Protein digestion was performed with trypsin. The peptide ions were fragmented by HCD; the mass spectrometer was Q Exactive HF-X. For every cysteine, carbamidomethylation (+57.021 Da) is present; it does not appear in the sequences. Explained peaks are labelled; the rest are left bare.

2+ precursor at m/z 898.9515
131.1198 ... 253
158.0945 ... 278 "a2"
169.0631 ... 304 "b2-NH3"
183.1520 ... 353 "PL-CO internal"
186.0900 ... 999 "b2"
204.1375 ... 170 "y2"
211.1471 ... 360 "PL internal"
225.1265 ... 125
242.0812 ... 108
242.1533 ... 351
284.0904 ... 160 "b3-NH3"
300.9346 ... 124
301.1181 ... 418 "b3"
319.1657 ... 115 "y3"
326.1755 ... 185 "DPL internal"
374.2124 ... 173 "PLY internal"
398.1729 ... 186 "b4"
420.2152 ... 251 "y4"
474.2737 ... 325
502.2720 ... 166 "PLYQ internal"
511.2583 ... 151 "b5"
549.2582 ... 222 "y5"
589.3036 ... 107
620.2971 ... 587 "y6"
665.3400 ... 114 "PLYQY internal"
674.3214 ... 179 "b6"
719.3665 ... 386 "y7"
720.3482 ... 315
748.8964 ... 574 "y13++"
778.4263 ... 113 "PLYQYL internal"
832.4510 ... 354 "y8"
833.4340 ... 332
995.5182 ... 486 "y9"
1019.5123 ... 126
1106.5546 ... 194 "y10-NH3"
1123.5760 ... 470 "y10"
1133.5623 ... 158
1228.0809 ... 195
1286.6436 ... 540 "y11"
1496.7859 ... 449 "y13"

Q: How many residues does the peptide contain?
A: 16 residues.

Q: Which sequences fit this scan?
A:
#1 NADPLYQYLVAETDGK (firm)

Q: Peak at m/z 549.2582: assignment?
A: m/z 549.2582 represents y5, namely the last 5 residues (ETDGK), charge 1+.